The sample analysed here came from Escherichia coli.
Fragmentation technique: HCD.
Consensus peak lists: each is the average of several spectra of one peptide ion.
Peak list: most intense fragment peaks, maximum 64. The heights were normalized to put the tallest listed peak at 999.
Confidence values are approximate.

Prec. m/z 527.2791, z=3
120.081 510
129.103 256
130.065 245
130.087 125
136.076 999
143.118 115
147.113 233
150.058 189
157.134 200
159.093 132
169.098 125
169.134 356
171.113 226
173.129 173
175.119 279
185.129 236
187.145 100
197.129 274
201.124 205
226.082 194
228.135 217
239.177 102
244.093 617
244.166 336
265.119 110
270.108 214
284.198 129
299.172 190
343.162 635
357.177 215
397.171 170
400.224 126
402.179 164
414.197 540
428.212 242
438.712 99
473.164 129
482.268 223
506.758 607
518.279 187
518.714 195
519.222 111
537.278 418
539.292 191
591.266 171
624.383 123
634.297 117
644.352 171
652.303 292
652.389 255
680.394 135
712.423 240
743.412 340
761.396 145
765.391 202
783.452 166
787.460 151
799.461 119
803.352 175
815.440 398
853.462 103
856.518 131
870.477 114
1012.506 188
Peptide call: IRPDGIYIDGTFGR
Probability correct: 0.99
Not ruled out: none in contention
Mods: none; Elemental formula: C71H110N20O21; Share of listed intensity explained: 25%; Backbone bonds with an ion: 6 of 13; Source protein: Ribosomal RNA small subunit methyltransferase H (rsmH, P60390)
Peak identities: y1 175.119; y5 537.278; y6 652.303; y7 765.391; b4 482.268; b5 539.292; b7 815.440; y6-H2O 634.297; int PDG 270.108; immonium F 120.081; immonium Y 136.076